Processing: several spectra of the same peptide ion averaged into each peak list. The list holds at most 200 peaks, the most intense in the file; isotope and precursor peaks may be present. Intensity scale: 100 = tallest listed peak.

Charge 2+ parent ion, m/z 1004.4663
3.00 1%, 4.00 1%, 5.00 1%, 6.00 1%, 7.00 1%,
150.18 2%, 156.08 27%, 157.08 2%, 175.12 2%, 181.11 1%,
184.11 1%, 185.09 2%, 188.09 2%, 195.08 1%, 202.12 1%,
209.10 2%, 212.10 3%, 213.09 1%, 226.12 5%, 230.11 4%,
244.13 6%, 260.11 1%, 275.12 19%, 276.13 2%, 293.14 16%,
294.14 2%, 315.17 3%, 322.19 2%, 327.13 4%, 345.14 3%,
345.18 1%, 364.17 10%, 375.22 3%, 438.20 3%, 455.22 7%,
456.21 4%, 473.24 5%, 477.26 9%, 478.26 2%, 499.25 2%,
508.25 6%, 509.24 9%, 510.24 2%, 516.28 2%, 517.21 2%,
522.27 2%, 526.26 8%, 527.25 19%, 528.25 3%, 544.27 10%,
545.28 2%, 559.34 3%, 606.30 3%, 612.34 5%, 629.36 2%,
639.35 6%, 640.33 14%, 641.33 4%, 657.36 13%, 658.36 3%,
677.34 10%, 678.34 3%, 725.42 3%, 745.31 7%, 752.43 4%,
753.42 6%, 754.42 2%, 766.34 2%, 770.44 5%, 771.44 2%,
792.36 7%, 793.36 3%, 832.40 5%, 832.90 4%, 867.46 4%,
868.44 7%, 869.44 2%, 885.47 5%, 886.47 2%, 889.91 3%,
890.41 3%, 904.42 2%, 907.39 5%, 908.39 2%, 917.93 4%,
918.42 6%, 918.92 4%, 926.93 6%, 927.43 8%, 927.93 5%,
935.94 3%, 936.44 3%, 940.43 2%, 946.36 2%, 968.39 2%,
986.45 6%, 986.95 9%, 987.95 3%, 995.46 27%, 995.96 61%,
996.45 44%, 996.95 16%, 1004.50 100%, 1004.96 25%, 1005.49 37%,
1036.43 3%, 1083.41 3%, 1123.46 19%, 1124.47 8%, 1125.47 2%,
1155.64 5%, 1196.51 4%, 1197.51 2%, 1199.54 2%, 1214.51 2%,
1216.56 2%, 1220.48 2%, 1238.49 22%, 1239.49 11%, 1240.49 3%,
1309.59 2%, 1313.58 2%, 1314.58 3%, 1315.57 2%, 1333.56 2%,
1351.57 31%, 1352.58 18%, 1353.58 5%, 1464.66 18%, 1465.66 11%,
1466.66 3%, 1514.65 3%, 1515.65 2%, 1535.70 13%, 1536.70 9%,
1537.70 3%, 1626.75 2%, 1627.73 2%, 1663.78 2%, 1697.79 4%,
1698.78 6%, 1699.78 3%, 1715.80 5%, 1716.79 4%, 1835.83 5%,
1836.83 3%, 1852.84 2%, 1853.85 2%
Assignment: QTDKAILDSEDDAELAHH [high, 99%]
Formula: C83H130N24O34 | Calculated mass: 2006.9181 Da | Intensity explained: 73% | Bonds covered: 17 of 17 | Protein match: L-cystine transporter TcyP (tcyP, P77529) | Protein's organism: Escherichia coli
Peak annotations: 156.08: y1, 293.14: y2, 364.17: y3, 477.26: y4, 606.30: y5, 677.34: y6, 792.36: y7, 907.39: y8, 1036.43: y9, 1123.46: y10, 1238.49: y11, 1351.57: y12, 1464.66: y13, 1535.70: y14, 1663.78: y15, 832.40: y15 2+, 889.91: y16 2+, 940.43: y17 2+, 230.11: b2, 345.14: b3, 473.24: b4, 544.27: b5, 657.36: b6, 770.44: b7, 885.47: b8, 1216.56: b11, 766.34: b14 2+, 1715.80: b16, 1852.84: b17, 926.93: b17 2+, 275.12: y2-H2O, 1220.48: y11-H2O, 1333.56: y12-H2O, 212.10: b2-H2O, 213.09: b2-NH3, 327.13: b3-H2O, 455.22: b4-H2O, 456.21: b4-NH3, 526.26: b5-H2O, 527.25: b5-NH3, 639.35: b6-H2O, 640.33: b6-NH3, 752.43: b7-H2O, 753.42: b7-NH3, 867.46: b8-H2O, 868.44: b8-NH3, 1199.54: b11-NH3, 1313.58: b12-H2O, 1314.58: b12-NH3, 1514.65: b14-NH3, 1626.75: b15-H2O, 1627.73: b15-NH3, 1697.79: b16-H2O, 1698.78: b16-NH3, 1835.83: b17-NH3, 917.93: b17-H2O 2+, 918.42: b17-NH3 2+, 202.12: a2, 516.28: a5, 629.36: a6, 995.46: p-H2O 2+, 995.96: p-NH3 2+, 181.11: AH-CO internal, 209.10: AH internal, 244.13: DK internal, 315.17: DKA internal, 322.19: LAH internal, 345.18: TDK internal, 157.08: y1 13C, 276.13: y2-H2O 13C, 294.14: y2 13C, 478.26: y4 13C, 528.25: b5-NH3 13C, 545.28: b5 13C, 641.33: b6-NH3 13C, 658.36: b6 13C, 678.34: y6 13C, 754.42: b7-NH3 13C, 771.44: b7 13C, 793.36: y7 13C, 832.90: y15 2+ 13C, 869.44: b8-NH3 13C, 886.47: b8 13C, 890.41: y16 2+ 13C, 908.39: y8 13C, 918.92: b17-NH3 2+ 13C, 927.43: b17 2+ 13C, 927.93: b17 2+ 13C2, 996.45: p-NH3 2+ 13C, 996.95: p-NH3 2+ 13C2, 1124.47: y10 13C, 1125.47: y10 13C2, 1239.49: y11 13C, 1240.49: y11 13C2, 1315.57: b12-NH3 13C, 1352.58: y12 13C, 1353.58: y12 13C2, 1465.66: y13 13C, 1466.66: y13 13C2, 1515.65: b14-NH3 13C, 1536.70: y14 13C, 1537.70: y14 13C2, 1699.78: b16-NH3 13C, 1716.79: b16 13C, 1836.83: b17-NH3 13C, 1853.85: b17 13C

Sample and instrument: Sampled organism(s): Escherichia coli. The experiment used HCD for fragmentation.